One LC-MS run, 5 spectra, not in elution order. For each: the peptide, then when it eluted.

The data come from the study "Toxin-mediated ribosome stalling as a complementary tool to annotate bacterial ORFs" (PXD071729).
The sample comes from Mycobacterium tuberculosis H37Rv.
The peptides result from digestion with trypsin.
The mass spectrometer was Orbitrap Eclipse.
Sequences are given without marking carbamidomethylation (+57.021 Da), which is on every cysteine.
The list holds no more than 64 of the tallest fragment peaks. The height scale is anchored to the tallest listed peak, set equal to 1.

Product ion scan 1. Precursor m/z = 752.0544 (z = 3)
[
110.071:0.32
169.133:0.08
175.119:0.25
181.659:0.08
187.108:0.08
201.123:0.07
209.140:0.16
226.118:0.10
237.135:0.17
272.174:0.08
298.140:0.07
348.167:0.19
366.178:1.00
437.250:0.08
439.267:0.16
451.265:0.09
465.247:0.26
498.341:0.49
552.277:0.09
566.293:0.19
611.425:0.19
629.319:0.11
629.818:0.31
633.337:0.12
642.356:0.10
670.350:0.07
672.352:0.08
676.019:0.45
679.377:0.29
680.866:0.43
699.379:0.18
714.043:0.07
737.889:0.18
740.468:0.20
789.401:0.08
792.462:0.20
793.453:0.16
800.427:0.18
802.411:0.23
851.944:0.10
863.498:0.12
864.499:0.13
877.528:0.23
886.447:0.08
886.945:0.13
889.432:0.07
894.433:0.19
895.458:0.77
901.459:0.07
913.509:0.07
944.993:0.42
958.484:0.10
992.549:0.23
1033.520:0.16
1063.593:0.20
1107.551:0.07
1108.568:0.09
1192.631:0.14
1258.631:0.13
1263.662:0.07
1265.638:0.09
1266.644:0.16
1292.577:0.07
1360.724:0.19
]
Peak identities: y1 +R = 175.119; y4 +PIL = 498.341; y5 +I = 611.425; y6 +E = 740.468; y7 +H = 877.528; y7 2+ = 439.267; y8 +D = 992.549; y9 +A = 1063.593; y10 +E = 1192.631; y11 +A = 1263.662; y12 +P = 1360.724; y12 2+ = 680.866; y13 2+ +N = 737.889; y14 2+ +E = 802.411; y15 2+ +V = 851.944; y16 2+ +S = 895.458; y17 2+ +V = 944.993; y18 3+ +H = 676.019; b3 +DLH = 366.178; b4 +V = 465.247; b5 +S = 552.277; b8 +VEN = 894.433; y12-NH3 2+ = 672.352; y16-H2O 2+ = 886.447; y16-NH3 2+ = 886.945; b3-H2O = 348.167; b6-H2O = 633.337; a2 = 201.123; a4 = 437.250; internal VS = 187.108; internal HV-CO = 209.140; internal HV = 237.135; internal PAE = 298.140; immonium H = 110.071
Proposed peptide: DLHVSVENPAEADHEIPILR (prob. 99%)
Recorded at 89.8 min

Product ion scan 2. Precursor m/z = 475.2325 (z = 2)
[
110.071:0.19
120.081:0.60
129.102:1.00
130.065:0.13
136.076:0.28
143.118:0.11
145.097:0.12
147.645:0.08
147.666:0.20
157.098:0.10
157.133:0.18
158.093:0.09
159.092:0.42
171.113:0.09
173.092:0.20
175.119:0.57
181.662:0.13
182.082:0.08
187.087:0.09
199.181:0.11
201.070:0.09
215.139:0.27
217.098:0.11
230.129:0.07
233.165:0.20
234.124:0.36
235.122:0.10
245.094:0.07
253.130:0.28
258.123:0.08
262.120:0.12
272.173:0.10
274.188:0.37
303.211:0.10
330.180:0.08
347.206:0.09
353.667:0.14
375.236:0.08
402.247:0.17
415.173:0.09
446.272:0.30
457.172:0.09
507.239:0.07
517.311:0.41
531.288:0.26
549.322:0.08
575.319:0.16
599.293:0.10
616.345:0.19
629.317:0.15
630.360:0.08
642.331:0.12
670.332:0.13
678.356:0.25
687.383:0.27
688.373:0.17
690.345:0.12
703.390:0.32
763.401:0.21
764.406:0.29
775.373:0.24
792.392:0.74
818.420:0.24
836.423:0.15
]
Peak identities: y1 +R = 175.119; y3 +TA = 347.206; y4 +V = 446.272; y5 +A = 517.311; y6 +W = 703.390; y7 +D = 818.420; y1-NH3 = 158.093; y3-NH3 = 330.180; immonium W = 159.092
Proposed peptide: MDWAVTAR (prob. 99%)
Recorded at 63.9 min

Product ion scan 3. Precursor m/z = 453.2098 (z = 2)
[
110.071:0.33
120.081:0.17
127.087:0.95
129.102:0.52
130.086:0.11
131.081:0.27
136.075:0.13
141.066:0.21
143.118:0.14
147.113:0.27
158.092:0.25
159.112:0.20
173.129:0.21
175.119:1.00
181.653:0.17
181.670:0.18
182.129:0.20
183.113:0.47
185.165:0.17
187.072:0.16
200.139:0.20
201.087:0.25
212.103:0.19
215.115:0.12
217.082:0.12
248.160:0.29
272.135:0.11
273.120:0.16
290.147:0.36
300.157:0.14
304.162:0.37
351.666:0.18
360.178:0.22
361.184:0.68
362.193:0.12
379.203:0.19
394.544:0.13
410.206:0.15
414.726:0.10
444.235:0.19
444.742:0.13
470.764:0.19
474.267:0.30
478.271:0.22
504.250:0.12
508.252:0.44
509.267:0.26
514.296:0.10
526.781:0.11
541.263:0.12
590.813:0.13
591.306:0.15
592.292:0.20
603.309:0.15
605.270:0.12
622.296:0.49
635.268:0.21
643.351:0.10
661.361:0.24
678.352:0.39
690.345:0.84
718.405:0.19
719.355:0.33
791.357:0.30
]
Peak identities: y1 +R = 175.119; y2 +D = 290.147; y3 +A = 361.184; y4 +F = 508.252; y5 +N = 622.296; y6 +P = 719.355; y6 2+ = 360.178; b2 +AD = 187.072; y1-NH3 = 158.092; y2-H2O = 272.135; y2-NH3 = 273.120; y5-NH3 = 605.270; y6-NH3 2+ = 351.666; immonium F = 120.081
Proposed peptide: ADPNFADR (prob. 99%)
Recorded at 35.1 min

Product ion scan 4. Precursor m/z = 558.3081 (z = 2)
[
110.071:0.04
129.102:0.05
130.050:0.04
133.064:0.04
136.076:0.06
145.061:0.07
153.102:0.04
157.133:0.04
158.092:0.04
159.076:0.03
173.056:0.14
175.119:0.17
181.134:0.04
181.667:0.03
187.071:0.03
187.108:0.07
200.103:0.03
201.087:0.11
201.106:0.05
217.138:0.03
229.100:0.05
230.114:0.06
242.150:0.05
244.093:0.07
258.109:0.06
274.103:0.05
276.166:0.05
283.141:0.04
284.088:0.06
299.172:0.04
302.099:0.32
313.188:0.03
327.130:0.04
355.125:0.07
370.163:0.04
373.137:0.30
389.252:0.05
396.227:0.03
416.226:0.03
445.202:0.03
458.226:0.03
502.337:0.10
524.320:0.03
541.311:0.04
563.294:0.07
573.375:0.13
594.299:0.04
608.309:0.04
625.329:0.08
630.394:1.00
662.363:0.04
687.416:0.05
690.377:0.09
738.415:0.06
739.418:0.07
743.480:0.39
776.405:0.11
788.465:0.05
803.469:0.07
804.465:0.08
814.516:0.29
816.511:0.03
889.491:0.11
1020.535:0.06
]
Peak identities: y1 +R = 175.119; y2 +T = 276.166; y3 +L = 389.252; y4 +L = 502.337; y5 +A = 573.375; y6 +G = 630.394; y7 +I = 743.480; y8 +A = 814.516; b2 +DG = 173.056; b3 +E = 302.099; b4 +A = 373.137; y1-NH3 = 158.092; b3-H2O = 284.088; b4-H2O = 355.125; a2 = 145.061; a3 = 274.103; internal GE-CO = 159.076; internal GE = 187.071; internal EA = 201.087; internal AIG = 242.150; internal GEA = 258.109; internal AIGA = 313.188
Proposed peptide: DGEAIGALLTR (prob. 99%)
Probable second peptide in the scan: DVKPANIMISATNAVK (3+, m/z 557.98): b6 = 625.329; y7 = 690.377; b7 = 738.415; y8 = 803.469
Recorded at 81.9 min

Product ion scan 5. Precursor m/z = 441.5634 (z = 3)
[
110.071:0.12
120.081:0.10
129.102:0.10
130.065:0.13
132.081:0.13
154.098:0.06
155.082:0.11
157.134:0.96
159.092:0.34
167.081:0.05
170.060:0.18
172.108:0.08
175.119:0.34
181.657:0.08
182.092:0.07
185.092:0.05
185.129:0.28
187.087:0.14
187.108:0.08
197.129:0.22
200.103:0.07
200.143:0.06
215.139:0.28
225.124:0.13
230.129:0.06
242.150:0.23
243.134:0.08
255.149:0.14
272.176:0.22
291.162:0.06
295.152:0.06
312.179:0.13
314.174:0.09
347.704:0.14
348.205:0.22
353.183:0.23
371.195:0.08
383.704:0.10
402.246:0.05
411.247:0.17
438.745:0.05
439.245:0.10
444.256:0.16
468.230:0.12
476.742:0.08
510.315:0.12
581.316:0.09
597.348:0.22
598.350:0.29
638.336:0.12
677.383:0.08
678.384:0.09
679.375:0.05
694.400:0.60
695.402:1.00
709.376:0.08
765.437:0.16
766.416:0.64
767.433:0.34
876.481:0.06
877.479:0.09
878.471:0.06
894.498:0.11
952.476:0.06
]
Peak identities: y2 +PA = 187.108; y3 2+ +R = 172.108; y4 +T = 444.256; y5 +H = 581.316; y5 2+ = 291.162; y6 +G = 638.336; y7 +A = 709.376; y8 2+ +G = 383.704; y9 +W = 952.476; y9 2+ = 476.742; y9-NH3 2+ = 468.230; a2 = 272.176; immonium H = 110.071; immonium W = 159.092
Proposed peptide: WIAWGAGHTRPA (prob. 99%)
Probable second peptide in the scan: ALELQAPSVVHR (3+, m/z 440.59): y1 = 175.119; b2 = 185.129; y2 = 312.179; b3 = 314.174; y3 = 411.247; y4 = 510.315; y5 = 597.348; y6 = 694.400; y7 = 765.437
Recorded at 66.4 min